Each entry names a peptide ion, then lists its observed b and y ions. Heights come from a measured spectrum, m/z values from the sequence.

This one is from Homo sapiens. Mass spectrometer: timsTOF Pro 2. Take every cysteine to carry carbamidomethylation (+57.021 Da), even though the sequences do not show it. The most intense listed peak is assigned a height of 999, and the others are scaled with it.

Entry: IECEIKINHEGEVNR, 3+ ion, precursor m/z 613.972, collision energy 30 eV
  243.1339;106 = b2
  388.2303;999 = y3
  403.1646;149 = b3
  532.2072;627 = b4
  534.2651;276 = y9^2+
  574.2944;627 = y5
  598.3126;553 = y10^2+
  654.8546;468 = y11^2+
  703.3369;128 = y6
  719.3759;478 = y12^2+
  726.8430;351 = b12^2+
  799.3912;924 = y13^2+
  863.9125;213 = y14^2+
  954.4388;500 = y8
  1000.5132;414 = b8
  1067.5228;106 = y9
  1137.5721;468 = b9
  1195.6178;298 = y10

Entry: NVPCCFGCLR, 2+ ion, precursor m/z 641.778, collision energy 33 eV
  505.2551;350 = y4
  652.3235;193 = y5
  812.3542;193 = y6
  972.3848;999 = y7
  1069.4376;946 = y8
  1168.5060;508 = y9

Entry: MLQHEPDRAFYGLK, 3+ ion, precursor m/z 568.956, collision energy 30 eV
  317.2183;999 = y3
  373.1904;783 = b3
  427.7478;378 = y7^2+
  480.2816;666 = y4
  504.2400;540 = b8^2+
  533.7877;126 = y9^2+
  539.7585;540 = b9^2+
  598.3090;198 = y10^2+
  627.3501;360 = y5
  639.2919;468 = b5
  666.8384;756 = y11^2+
  694.8244;225 = b11^2+
  730.8677;99 = y12^2+
  787.4097;99 = y13^2+
  854.4883;405 = y7
  1066.5680;432 = y9
  1078.5099;108 = b9
  1195.6106;117 = y10
  1445.6631;180 = b12

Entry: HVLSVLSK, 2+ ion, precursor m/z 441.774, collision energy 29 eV
  234.1448;203 = y2
  237.1346;796 = b2
  347.2289;437 = y3
  350.2187;437 = b3
  437.2507;812 = b4
  446.2973;702 = y4
  533.3293;812 = y5
  536.3191;859 = b5
  646.4134;999 = y6
  649.4032;952 = b6
  745.4818;172 = y7

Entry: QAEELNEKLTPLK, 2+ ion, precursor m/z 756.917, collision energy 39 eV
  329.1456;136 = b3
  357.2496;760 = y3
  458.1881;409 = b4
  458.2973;318 = y4
  571.3813;556 = y5
  699.4763;340 = y6
  828.5189;999 = y7
  942.4527;114 = b8
  942.5618;420 = y8
  1055.6459;125 = y9
  1184.6885;522 = y10
  1313.7311;272 = y11